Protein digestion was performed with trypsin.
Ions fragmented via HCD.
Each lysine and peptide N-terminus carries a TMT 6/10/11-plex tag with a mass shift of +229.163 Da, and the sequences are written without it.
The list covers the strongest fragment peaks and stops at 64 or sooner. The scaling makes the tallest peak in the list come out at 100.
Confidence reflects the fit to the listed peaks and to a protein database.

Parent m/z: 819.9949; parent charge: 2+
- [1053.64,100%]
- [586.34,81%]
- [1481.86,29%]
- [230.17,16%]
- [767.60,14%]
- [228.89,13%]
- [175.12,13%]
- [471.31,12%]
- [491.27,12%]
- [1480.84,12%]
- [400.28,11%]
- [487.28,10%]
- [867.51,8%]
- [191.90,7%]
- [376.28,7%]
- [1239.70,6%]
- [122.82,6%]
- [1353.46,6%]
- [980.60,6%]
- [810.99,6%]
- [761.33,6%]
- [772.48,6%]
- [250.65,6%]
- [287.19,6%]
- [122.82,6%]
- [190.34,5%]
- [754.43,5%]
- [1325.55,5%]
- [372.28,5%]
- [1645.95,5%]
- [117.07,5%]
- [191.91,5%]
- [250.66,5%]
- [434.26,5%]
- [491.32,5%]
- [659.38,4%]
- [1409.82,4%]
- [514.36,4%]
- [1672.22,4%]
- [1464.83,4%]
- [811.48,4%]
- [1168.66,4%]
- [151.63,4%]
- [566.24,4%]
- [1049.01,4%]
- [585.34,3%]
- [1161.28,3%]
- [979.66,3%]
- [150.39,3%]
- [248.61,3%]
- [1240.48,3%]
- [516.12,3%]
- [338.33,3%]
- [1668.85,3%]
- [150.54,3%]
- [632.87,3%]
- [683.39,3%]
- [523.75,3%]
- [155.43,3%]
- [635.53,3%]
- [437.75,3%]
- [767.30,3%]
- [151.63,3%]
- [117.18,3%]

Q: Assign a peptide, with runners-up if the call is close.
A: GLADPAIIGGLGSIR, probability 0.99

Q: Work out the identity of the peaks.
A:
- y11, 1053.64
- b4, 586.34
- tag ion, 230.17
- y1, 175.12
- b3, 471.31
- b2, 400.28
- b7, 867.51
- y13, 1239.70
- b8, 980.60
- parent-H2O²⁺, 810.99
- b1, 287.19
- b6, 754.43
- a2, 372.28
- y7, 659.38
- parent-NH3²⁺, 811.48
- y12, 1168.66
- y6-NH3, 585.34
- b5, 683.39

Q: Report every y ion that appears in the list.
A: y1, y7, y11, y12 and y13.

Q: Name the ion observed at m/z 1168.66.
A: m/z 1168.66 corresponds to y12, i.e. the last 12 residues (DPAIIGGLGSIR), charge 1+.

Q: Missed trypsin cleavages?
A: None.

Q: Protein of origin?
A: LaaL (CYJ91_04230, A0AAP8J2J4), residues 80 to 94; it is shared, with other genes numbering 3.